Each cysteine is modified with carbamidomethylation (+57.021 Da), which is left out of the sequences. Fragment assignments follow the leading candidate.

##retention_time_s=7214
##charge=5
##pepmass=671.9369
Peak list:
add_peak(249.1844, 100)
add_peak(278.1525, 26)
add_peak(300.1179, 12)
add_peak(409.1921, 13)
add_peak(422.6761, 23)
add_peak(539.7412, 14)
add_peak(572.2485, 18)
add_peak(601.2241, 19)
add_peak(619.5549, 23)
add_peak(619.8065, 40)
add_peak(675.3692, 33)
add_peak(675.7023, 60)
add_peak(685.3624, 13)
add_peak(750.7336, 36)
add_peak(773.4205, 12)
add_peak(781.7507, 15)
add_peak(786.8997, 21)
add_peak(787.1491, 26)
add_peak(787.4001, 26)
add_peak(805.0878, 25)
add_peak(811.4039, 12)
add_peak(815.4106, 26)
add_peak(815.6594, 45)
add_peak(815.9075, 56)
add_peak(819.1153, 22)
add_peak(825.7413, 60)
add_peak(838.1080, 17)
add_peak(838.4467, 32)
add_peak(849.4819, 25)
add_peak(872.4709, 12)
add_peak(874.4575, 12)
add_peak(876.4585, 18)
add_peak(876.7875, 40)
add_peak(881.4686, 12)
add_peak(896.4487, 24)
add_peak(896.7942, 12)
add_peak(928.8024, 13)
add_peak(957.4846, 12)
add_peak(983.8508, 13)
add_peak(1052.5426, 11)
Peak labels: 278.1525 (y2), 409.1921 (y3), 572.2485 (y4), 881.4686 (y7), 675.3692 (y17^3), 750.7336 (y19^3), 805.0878 (y20^3), 838.1080 (y21^3), 876.4585 (y22^3), 957.4846 (y24^3), 300.1179 (b3), 601.2241 (b5), 422.6761 (b7^2), 825.7413 (b21^3), 928.8024 (b24^3), 675.7023 (y17^3 isotope), 838.4467 (y21^3 isotope), 876.7875 (y22^3 isotope)
ID: PDSWDKDVYPEPPRRTPVQPNPIVYMMK
Match confidence: 0.90
Could also be: none
Theoretical neutral mass: 3354.6529 Da
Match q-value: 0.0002
Neutral mass: 3354.648 Da

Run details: Organisms in this study: Homo sapiens and Mus musculus. Digested with trypsin. Acquisition instrument: Q Exactive.